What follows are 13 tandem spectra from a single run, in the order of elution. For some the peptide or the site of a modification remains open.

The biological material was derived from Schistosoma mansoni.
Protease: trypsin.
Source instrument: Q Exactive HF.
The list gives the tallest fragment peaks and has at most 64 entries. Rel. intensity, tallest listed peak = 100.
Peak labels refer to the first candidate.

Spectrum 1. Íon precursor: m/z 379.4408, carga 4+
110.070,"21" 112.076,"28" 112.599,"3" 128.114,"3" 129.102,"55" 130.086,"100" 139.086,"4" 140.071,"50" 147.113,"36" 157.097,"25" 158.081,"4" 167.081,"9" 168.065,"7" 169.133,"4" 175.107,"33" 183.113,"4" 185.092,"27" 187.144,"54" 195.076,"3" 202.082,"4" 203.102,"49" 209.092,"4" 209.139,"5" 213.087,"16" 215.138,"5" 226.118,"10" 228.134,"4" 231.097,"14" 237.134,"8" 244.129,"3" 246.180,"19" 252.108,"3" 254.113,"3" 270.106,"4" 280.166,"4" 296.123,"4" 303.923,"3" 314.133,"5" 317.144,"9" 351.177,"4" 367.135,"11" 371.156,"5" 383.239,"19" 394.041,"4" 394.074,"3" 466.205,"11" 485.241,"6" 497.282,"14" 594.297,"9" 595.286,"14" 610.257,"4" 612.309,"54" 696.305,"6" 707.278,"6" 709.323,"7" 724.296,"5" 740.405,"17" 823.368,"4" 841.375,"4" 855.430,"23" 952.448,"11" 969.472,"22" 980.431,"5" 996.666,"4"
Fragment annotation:
- y1, 147.113
- y2, 246.180
- y3, 383.239
- y4, 497.282
- y5, 612.309
- y6, 740.405
- y7, 855.430
- y8, 969.472
- y8++, 485.241
- b2, 203.102
- y1-H2O, 129.102
- y1-NH3, 130.086
- y5-NH3, 595.286
- y8-NH3, 952.448
- b2-H2O, 185.092
- b3-H2O, 314.133
- a2, 175.107
- TL-CO internal, 187.144
- HV-CO internal, 209.139
- TE-H2O internal, 213.087
- TL internal, 215.138
- LN internal, 228.134
- TE internal, 231.097
- HV internal, 237.134
- DK internal, 244.129
- NH internal, 252.108
- NHV internal, 351.177
- N(+0.98)NH internal, 367.135
- N(+0.98)NHV internal, 466.205
- H immonium, 110.070
Best candidate: TTETLNDKN(+0.98)NHVK - probable, 90% / TTETLNDKNN(+0.98)HVK - unlikely, 5%
Calculated mass: 1513.7373 Da
Backbone bonds with an ion: 9 of 12
Observed mass: 1513.734 Da

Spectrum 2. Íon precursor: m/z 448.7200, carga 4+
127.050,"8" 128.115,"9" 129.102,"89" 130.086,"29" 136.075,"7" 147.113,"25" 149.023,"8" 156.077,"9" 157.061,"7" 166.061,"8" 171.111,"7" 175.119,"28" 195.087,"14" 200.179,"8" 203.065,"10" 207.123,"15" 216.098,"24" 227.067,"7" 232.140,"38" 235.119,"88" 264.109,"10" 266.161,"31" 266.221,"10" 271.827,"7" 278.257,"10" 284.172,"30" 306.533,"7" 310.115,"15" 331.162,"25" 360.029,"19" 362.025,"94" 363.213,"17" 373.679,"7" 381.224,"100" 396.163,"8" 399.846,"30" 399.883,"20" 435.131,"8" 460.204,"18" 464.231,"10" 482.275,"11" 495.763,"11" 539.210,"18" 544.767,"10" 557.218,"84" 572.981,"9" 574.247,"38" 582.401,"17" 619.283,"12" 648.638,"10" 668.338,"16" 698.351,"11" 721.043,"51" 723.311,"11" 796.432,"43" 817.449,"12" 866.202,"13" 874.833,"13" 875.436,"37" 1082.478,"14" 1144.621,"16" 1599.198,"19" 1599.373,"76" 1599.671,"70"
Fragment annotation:
- y1, 147.113
- y2, 284.172
- y3, 381.224
- y4, 482.275
- y7, 796.432
- y9++, 495.763
- b3, 331.162
- b4, 460.204
- b5, 574.247
- b11+++, 399.846
- y1-H2O, 129.102
- y1-NH3, 130.086
- y2-H2O, 266.161
- y3-H2O, 363.213
- y10-NH3++, 544.767
- b5-NH3, 557.218
- N(+0.98)GH internal, 310.115
- GHSN internal, 396.163
Best candidate: KSDENIN(+0.98)GHSNLTPHK - probable, 90%
Calculated mass: 1790.8547 Da
Backbone bonds with an ion: 10 of 15
Observed mass: 1790.851 Da

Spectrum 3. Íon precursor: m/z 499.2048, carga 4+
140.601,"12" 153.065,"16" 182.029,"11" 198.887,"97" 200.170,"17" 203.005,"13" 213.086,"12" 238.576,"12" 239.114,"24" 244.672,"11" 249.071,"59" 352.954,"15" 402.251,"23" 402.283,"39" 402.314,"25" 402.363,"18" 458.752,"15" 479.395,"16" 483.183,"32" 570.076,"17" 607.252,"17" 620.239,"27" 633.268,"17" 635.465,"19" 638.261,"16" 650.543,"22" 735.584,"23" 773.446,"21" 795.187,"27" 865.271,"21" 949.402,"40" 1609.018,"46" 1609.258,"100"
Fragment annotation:
- y2, 249.071
- b2, 239.114
- b4, 483.183
- b5, 620.239
- b8, 949.402
Best candidate: HTEDHVETHVEN(+0.98)GSTADD - likely, 80%
Observed mass: 1992.790 Da

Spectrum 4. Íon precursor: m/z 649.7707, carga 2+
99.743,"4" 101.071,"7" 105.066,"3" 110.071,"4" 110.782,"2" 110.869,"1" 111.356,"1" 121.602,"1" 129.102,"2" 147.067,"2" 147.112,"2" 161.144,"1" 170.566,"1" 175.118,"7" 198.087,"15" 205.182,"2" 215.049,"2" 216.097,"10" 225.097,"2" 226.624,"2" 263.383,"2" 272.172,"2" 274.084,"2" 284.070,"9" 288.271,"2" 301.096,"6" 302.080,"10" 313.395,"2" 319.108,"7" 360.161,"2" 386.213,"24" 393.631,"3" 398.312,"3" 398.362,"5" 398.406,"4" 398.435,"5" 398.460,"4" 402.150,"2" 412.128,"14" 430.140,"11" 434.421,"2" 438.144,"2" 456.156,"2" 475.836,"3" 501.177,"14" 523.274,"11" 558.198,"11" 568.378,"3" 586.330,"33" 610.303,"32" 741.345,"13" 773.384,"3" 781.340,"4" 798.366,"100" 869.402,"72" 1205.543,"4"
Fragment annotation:
- y1, 175.118
- y2, 272.172
- y4, 386.213
- y5, 523.274
- y6, 610.303
- y7, 741.345
- y8, 798.366
- y9, 869.402
- b2, 215.049
- b3, 302.080
- b4, 430.140
- b5, 501.177
- b6, 558.198
- y8-NH3, 781.340
- b3-H2O, 284.070
- b4-H2O, 412.128
- a3, 274.084
- SQ-H2O internal, 198.087
- SQ internal, 216.097
- SH internal, 225.097
- Q immonium, 101.071
- H immonium, 110.071
Best candidate: C(+39.99)ASQAGMSHGGPR - likely, 75%
Observed mass: 1297.527 Da

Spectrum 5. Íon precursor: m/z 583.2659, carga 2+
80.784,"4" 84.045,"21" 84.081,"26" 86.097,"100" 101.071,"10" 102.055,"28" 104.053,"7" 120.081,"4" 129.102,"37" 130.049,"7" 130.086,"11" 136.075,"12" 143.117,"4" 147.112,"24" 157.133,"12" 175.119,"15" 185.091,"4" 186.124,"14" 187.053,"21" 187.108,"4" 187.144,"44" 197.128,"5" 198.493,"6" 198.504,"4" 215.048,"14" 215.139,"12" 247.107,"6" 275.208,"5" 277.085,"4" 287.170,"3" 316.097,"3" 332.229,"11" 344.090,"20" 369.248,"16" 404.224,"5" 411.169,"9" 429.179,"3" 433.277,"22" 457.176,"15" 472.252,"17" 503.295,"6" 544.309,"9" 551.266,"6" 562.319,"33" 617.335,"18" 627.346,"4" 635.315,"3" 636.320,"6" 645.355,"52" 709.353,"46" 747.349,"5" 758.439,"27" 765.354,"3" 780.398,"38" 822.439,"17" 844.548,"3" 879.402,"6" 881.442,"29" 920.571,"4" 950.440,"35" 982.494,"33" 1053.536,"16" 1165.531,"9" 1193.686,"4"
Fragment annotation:
- y1, 147.112
- y2, 275.208
- y3, 332.229
- y4, 433.277
- y5, 562.319
- y6, 709.353
- y7, 822.439
- b2, 215.048
- b3, 344.090
- b4, 457.176
- y1-H2O, 129.102
- y1-NH3, 130.086
- y5-H2O, 544.309
- y6-CH4SO, 645.355
- y7-CH4SO, 758.439
- a2, 187.053
- a3, 316.097
- a4, 429.179
- prec-CH4SO++, 551.266
- TGK internal, 287.170
- E-H2O immonium, 84.045
- K-NH3 immonium, 84.081
- L/I immonium, 86.097
- E immonium, 102.055
- M immonium, 104.053
Best candidate: C(+39.99)AELM(+15.99)ETGKK - likely, 75%
Observed mass: 1164.517 Da

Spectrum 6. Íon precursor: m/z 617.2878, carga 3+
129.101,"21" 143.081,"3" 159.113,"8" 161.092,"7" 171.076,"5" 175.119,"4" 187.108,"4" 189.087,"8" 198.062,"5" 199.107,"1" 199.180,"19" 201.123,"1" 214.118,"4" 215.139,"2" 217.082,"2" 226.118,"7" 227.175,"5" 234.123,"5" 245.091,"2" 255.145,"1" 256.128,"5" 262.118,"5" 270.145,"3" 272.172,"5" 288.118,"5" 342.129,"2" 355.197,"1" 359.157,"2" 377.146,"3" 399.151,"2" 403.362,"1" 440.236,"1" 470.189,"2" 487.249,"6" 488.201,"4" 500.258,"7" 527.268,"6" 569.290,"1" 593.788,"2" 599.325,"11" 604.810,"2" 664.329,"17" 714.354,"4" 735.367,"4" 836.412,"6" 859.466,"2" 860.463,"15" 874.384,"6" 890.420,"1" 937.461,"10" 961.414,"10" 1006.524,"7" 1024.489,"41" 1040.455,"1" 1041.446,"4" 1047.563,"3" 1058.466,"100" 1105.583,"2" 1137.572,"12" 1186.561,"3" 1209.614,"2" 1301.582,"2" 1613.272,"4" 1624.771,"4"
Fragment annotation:
- y1, 175.119
- y2, 272.172
- y4, 500.258
- y5, 599.325
- y6, 714.354
- y7, 874.384
- y8, 961.414
- y9, 1058.466
- y10, 1186.561
- y10++, 593.788
- y11, 1301.582
- b2, 189.087
- y2-NH3, 255.145
- y9-H2O, 1040.455
- y9-NH3, 1041.446
- b2-H2O, 171.076
- b3-H2O, 270.145
- a2, 161.092
- SV-CO internal, 159.113
- SV internal, 187.108
- VN internal, 214.118
- NF-CO internal, 234.123
- NF internal, 262.118
- NFD internal, 377.146
Best candidate: TSVNFDKPSC(+57.02)DVNNPR - confident, 99%
Calculated mass: 1848.8425 Da
Backbone bonds with an ion: 11 of 15
Observed mass: 1848.842 Da

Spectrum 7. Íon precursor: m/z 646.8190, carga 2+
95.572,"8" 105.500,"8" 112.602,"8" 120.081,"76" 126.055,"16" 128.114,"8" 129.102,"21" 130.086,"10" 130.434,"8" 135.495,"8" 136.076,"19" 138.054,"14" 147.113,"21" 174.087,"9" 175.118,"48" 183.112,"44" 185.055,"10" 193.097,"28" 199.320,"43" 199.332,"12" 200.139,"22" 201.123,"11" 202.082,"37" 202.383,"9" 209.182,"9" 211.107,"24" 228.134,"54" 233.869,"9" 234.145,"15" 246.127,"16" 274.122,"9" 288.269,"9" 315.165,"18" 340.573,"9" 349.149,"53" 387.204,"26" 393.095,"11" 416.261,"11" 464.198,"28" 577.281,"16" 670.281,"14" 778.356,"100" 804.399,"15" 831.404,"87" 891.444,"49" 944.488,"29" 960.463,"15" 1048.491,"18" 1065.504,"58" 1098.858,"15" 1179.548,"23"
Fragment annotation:
- y1, 147.113
- y2, 234.145
- y4, 464.198
- y5, 577.281
- y7, 778.356
- y8, 891.444
- y10, 1065.504
- y11, 1179.548
- b2, 228.134
- b3, 315.165
- y1-H2O, 129.102
- y1-NH3, 130.086
- y9-H2O, 960.463
- b2-NH3, 211.107
- a2, 200.139
Best candidate: INSSLSNLN(+0.98)DSK - probable, 95%
Calculated mass: 1291.6256 Da
Backbone bonds with an ion: 9 of 11
Observed mass: 1291.623 Da

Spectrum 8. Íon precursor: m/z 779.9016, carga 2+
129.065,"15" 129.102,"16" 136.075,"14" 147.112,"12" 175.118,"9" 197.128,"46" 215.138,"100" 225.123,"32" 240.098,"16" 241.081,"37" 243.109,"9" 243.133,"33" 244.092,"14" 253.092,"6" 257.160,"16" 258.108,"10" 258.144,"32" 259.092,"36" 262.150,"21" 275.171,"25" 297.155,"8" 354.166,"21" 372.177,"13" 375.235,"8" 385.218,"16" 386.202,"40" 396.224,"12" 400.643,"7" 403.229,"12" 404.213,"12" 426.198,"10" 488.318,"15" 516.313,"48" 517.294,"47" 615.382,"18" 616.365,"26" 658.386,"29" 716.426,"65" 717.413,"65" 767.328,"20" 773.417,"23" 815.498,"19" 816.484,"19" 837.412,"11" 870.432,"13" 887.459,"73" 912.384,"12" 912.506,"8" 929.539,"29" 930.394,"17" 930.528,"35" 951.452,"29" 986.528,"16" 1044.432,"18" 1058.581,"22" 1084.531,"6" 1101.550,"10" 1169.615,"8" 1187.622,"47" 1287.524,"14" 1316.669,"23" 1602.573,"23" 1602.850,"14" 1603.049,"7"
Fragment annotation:
- y1, 147.112
- y2, 275.171
- y3, 403.229
- y4, 516.313
- y5, 615.382
- y6, 716.426
- y7, 815.498
- y8, 930.528
- y9, 1058.581
- y10, 1187.622
- y11, 1316.669
- b2, 243.133
- b3, 372.177
- y1-H2O, 129.102
- y2-H2O, 257.160
- y2-NH3, 258.144
- y3-H2O, 385.218
- y3-NH3, 386.202
- y8-H2O, 912.506
- y10-H2O, 1169.615
- b2-H2O, 225.123
- b3-H2O, 354.166
- a2, 215.138
- EQ-H2O internal, 240.098
- EE-H2O internal, 241.081
- QN(+0.98) internal, 244.092
- EQ internal, 258.108
- EE internal, 259.092
Best candidate: ELEEQN(+0.98)VTVLQQK - possible, 50% / ELEEQ(+0.98)NVTVLQQK - possible, 50%
Observed mass: 1557.789 Da

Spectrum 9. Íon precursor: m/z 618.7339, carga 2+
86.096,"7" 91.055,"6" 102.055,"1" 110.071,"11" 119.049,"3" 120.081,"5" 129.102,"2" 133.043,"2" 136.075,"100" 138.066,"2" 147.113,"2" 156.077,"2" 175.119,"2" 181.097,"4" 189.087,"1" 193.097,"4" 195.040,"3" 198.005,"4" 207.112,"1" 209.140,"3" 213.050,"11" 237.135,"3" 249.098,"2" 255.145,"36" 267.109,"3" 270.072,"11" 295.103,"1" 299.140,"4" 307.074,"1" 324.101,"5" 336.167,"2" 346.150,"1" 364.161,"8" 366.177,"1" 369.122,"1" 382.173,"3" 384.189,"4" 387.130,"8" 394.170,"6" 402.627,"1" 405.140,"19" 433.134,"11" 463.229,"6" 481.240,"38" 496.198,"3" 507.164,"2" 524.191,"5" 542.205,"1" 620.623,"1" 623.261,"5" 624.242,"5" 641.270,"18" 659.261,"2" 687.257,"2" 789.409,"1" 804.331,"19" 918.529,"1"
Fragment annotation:
- y2, 255.145
- y3, 384.189
- y4, 481.240
- y5, 641.270
- y6, 804.331
- b2, 213.050
- b3, 270.072
- b4, 433.134
- y2-H2O, 237.135
- y3-H2O, 366.177
- y4-H2O, 463.229
- y5-H2O, 623.261
- b2-H2O, 195.040
- a4, 405.140
- EH-H2O internal, 249.098
- EH internal, 267.109
- YC(+57.02) internal, 324.101
- PEH-H2O internal, 346.150
- PEH internal, 364.161
- C(+57.02)PE-H2O internal, 369.122
- C(+57.02)PE internal, 387.130
- C(+57.02)PEH internal, 524.191
- E immonium, 102.055
- H immonium, 110.071
- C(cam) immonium, 133.043
- Y immonium, 136.075
Best candidate: DN(-17.03)GYYC(+57.02)PEHV - likely, 75%
Observed mass: 1235.453 Da

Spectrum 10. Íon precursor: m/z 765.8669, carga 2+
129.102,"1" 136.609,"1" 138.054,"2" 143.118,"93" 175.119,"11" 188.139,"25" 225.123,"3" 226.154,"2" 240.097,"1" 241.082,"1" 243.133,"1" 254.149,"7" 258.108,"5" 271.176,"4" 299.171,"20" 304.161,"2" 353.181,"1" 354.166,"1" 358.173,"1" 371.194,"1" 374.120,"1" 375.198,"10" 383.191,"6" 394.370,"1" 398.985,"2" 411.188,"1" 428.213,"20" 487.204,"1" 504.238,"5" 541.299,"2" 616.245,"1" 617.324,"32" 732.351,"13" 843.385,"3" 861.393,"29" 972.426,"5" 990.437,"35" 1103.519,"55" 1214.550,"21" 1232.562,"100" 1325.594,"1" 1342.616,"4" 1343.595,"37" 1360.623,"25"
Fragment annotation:
- y1, 175.119
- y2, 304.161
- y3, 375.198
- y4, 504.238
- y5, 617.324
- y6, 732.351
- y7, 861.393
- y8, 990.437
- y9, 1103.519
- y10, 1232.562
- y11, 1360.623
- b2, 299.171
- b3, 428.213
- b4, 541.299
- y3-NH3, 358.173
- y7-H2O, 843.385
- y8-H2O, 972.426
- y8-NH3++, 487.204
- y10-H2O, 1214.550
- y11-H2O, 1342.616
- y11-NH3, 1343.595
- b3-NH3, 411.188
- a1, 143.118
- a2, 271.176
- EL-H2O internal, 225.123
- QE-H2O internal, 240.097
- EL internal, 243.133
- QE internal, 258.108
- QEL-H2O internal, 353.181
- QEL internal, 371.194
- EED internal, 374.120
Best candidate: (+57.02)-IQELEEDLEAER - likely, 80%
Observed mass: 1529.719 Da

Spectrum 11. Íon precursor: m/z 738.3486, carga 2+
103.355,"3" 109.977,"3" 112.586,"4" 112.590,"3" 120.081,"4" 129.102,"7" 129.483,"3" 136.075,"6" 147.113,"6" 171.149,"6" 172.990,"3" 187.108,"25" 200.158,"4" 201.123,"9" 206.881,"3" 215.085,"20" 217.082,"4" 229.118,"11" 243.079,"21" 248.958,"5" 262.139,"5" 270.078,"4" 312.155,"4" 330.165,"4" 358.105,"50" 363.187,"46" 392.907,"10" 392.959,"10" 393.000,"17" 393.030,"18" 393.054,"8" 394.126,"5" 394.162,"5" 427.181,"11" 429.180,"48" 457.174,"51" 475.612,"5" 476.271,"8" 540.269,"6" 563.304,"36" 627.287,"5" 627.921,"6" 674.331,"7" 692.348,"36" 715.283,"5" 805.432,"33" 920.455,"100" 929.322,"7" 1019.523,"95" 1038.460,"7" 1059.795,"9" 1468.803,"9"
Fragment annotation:
- y1, 147.113
- y2, 262.139
- y3, 363.187
- y4, 476.271
- y5, 563.304
- y6, 692.348
- y7, 805.432
- y8, 920.455
- y9, 1019.523
- b2, 243.079
- b3, 358.105
- b4, 457.174
- y1-H2O, 129.102
- y6-H2O, 674.331
- a2, 215.085
- a4, 429.180
- SI internal, 201.123
- ES internal, 217.082
- DI internal, 229.118
- IES-H2O internal, 312.155
- IES internal, 330.165
Best candidate: C(+39.99)VDVVDIESITDK - likely, 75%
Observed mass: 1474.683 Da

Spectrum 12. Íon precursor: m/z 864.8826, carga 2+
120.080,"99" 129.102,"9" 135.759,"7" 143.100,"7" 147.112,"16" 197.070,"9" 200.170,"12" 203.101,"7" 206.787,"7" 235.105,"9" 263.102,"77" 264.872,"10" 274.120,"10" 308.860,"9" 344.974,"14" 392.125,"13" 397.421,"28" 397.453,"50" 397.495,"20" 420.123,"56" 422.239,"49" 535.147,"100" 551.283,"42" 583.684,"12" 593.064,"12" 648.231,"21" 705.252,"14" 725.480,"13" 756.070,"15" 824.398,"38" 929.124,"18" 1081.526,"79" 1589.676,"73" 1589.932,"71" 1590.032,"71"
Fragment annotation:
- y1, 147.112
- y3, 422.239
- y4, 551.283
- y6, 824.398
- y9, 1081.526
- b3, 420.123
- b4, 535.147
- b5, 648.231
- b6, 705.252
- y1-H2O, 129.102
- a3, 392.125
- FD-CO internal, 235.105
- FD internal, 263.102
- IC(+57.02) internal, 274.120
- F immonium, 120.080
Best candidate: C(+39.99)EFDLGSIC(+57.02)IEFQK - likely, 70%
Observed mass: 1727.751 Da

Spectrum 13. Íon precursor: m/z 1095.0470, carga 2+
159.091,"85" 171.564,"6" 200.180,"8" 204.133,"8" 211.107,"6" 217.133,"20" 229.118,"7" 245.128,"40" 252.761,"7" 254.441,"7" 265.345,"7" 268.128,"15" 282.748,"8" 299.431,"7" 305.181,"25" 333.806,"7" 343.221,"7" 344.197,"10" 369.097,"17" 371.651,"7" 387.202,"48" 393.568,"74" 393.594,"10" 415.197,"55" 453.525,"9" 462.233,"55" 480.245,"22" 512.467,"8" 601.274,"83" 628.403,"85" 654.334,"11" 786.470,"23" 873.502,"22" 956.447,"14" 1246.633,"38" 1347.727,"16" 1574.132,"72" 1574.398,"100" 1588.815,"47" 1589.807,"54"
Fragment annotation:
- y2, 204.133
- y3, 305.181
- y6, 628.403
- y8, 786.470
- y9, 873.502
- y15, 1588.815
- b2, 211.107
- b3, 268.128
- b4, 415.197
- b5, 601.274
- a4, 387.202
- PFV internal, 344.197
- W immonium, 159.091
- y15 isotope, 1589.807
Best candidate: LN(-17.03)GFWPFVNEESGTPLLTGK - possible, 40%
Observed mass: 2188.079 Da